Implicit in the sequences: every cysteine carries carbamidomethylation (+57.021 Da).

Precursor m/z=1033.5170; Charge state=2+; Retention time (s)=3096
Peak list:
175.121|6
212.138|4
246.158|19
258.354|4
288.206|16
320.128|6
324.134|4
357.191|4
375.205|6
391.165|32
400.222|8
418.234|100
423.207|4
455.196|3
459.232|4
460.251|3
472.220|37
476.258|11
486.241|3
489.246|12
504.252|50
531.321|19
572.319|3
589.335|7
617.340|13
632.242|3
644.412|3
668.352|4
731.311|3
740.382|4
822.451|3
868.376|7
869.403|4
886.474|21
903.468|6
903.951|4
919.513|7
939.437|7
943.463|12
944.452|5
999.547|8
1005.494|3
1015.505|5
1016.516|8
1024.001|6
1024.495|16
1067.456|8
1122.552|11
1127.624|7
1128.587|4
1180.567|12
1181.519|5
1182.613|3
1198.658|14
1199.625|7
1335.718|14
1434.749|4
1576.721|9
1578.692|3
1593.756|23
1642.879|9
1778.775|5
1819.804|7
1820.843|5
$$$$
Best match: MEGGGAEVHAQLPSLEGDLR
Confidence in the match: confident
Molecular formula: C86H140N26O31S
Calculated mass: 2064.9899 Da
Precursor error: +14.3 ppm
Bonds covered: 10 of 19
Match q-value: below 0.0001
Source protein: Neuroblast differentiation-associated protein AHNAK (AHNAK, Q09666)
Order not shown by the fragments: M1-E2, G3-E7, P13-E16, G17-D18
Marked peaks: 175.12 (y(1)) | 288.21 (y(2)) | 460.25 (y(4)) | 632.24 (b(7)) | 668.35 (y(12)^2) | 731.31 (b(8)) | 868.38 (b(9)) | 886.47 (y(8)) | 903.47 (y(18)^2) | 999.55 (y(9)) | 1024.50 (precursor-18^2) | 1067.46 (b(11)) | 1127.62 (y(10)) | 1180.57 (b(12)) | 1198.66 (y(11)) | 1335.72 (y(12)) | 1434.75 (y(13)) | 1778.78 (b(18))
Likely co-fragmented peptide: RAEDGSVIDYELIDQDAR (2+), giving 246.16 (y(2)) | 357.19 (b(3)) | 472.22 (b(4)) | 489.25 (y(4)) | 943.46 (b(9)) | 1122.55 (y(9))

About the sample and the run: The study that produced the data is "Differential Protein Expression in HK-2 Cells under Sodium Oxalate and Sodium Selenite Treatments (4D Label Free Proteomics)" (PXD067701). The sample under study is from Homo sapiens. The proteins underwent trypsin digestion. MS instrument: Q Exactive | fragmentation: HCD.